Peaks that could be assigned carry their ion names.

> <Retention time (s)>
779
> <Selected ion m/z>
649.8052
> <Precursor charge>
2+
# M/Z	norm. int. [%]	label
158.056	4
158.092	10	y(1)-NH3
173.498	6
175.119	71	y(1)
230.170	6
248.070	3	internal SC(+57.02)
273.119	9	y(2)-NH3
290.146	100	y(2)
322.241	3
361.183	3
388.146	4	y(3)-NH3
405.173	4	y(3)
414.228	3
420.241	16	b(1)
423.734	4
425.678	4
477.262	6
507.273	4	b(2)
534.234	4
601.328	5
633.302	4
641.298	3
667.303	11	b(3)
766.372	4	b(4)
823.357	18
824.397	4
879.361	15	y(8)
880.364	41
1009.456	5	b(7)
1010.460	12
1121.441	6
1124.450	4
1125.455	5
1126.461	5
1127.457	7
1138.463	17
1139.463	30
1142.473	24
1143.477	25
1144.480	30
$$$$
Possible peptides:
* (+304.21)-DSC(+57.02)VGADDR (confidence 90%)
Chemical formula: C44[13C]7H84N14[15N]2O21S | Calculated mass: 1297.5893 Da | Intensity explained: 48% | From protein: SPRY domain-containing protein 4 (Spryd4, Q4FZT8) | Residues: 112-120 | Protein's organism: Rattus norvegicus | Observed mass: 1297.596 Da | Order not shown by the fragments: G5-A6

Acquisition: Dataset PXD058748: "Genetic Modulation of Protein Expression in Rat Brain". Organism: Rattus norvegicus. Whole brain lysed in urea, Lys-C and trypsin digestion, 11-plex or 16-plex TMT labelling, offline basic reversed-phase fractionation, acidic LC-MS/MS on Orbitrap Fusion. The protease used was trypsin. The peptide ions were fragmented by HCD; the mass spectrometer was Orbitrap Fusion.